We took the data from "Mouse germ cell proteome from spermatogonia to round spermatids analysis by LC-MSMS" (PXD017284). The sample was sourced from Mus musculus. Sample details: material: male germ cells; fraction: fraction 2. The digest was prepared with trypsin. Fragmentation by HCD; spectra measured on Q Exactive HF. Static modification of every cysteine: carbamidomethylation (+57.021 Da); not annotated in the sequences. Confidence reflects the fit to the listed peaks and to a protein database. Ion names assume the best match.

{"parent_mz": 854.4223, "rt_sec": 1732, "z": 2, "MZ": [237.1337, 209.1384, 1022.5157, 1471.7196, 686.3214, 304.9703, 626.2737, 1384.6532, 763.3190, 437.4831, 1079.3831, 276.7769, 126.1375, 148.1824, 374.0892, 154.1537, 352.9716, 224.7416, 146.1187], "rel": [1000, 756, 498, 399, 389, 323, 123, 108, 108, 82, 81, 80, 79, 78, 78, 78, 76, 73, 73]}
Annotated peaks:
ion	m/z
y9	1022.52
y14	1471.72
b2 +HV	237.13
b7	686.32
a2	209.14
int PPSTNE	626.27
Best hit: HVSSGAFPPSTNEHLK
Certainty: 0.60